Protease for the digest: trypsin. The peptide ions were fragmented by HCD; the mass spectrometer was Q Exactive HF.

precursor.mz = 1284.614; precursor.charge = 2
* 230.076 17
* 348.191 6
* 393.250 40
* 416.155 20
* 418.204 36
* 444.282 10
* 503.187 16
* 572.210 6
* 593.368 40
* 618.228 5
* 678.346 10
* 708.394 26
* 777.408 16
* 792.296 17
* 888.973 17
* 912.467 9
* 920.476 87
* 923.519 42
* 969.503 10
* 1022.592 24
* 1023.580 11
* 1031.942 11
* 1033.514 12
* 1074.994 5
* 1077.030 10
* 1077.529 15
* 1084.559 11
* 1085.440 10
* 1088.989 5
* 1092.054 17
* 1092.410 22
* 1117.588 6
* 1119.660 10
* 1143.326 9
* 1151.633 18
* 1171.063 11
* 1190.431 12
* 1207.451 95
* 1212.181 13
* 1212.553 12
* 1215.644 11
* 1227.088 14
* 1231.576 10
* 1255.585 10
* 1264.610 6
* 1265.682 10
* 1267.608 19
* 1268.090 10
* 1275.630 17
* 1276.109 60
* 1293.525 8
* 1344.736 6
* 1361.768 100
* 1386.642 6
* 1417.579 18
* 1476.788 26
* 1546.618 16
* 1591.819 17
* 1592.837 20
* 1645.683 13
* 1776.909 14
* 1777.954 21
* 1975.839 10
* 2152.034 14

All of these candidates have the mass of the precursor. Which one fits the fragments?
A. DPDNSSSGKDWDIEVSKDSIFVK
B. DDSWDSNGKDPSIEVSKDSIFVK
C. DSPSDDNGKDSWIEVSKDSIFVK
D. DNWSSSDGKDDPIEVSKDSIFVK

Result: D, DNWSSSDGKDDPIEVSKDSIFVK.

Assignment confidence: almost certain
What each peak is:
y3 393.25
y5 593.37
y6 708.39
y8 923.52
y9 1022.59
y10 1151.63
y12 1361.77
y13 1476.79
y14 1591.82
y16 1776.91
y16 2+ 888.97
y19 2+ 1033.51
y20 2+ 1077.03
y22 2+ 1227.09
b2 230.08
b3 416.16
b4 503.19
b10 1092.41
b11 1207.45
b13 1417.58
b14 1546.62
b15 1645.68
b18 1975.84
b19 2+ 1031.94
y12-NH3 1344.74
b5-H2O 572.21
b11-NH3 1190.43
prec-NH3 2+ 1276.11
internal SIF 348.19
y20 2+ isotope 1077.53